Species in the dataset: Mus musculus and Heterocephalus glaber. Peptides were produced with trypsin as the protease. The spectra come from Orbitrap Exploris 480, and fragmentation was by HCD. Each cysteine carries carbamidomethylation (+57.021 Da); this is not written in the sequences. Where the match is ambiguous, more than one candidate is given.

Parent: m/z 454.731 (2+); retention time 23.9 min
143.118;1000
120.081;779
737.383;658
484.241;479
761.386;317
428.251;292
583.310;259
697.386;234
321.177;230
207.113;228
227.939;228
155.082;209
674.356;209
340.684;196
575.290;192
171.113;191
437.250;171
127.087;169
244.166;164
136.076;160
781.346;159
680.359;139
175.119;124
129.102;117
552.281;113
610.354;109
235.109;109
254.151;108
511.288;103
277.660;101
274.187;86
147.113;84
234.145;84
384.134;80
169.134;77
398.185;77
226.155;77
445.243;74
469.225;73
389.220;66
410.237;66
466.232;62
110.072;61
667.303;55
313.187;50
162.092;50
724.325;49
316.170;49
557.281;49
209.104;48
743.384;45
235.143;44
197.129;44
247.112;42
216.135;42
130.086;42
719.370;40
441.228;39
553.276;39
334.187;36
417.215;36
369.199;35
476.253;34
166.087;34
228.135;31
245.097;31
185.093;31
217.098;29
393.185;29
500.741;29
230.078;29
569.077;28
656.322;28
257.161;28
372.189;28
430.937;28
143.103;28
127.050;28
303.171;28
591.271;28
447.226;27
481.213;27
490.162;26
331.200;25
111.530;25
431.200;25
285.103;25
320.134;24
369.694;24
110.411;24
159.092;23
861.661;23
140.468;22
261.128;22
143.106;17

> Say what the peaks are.
147.11 is y(1) +K; 244.17 is y(2) +P; 331.20 is y(3) +S; 428.25 is y(4) +P; 575.29 is y(5) +M(ox); 674.36 is y(6) +V; 761.39 is y(7) +S; 235.11 is b(2) +FS; 481.21 is b(4) +VM(ox); 129.10 is y(1)-18; 130.09 is y(1)-17; 226.16 is y(2)-18; 313.19 is y(3)-18; 410.24 is y(4)-18; 511.29 is y(5)-64; 557.28 is y(5)-18; 610.35 is y(6)-64; 697.39 is y(7)-64; 743.38 is y(7)-18; 372.19 is y(7)-18^2; 217.10 is b(2)-18; 316.17 is b(3)-18; 417.22 is b(4)-64; 207.11 is a(2); 431.20 is internal-SVM(ox)P; 120.08 is F immonium

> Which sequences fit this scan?
1. FSVM(ox)PSPK (99%)

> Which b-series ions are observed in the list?
b2 and b4.

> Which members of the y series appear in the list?
y1, y2, y3, y4, y5, y6 and y7.

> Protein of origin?
Tubulin beta-6 chain (Tubb6, Q922F4, Mus musculus), residues 167 to 174; the same sequence is also encoded elsewhere (other genes: 7).

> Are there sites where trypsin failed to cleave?
Missed cleavages: none.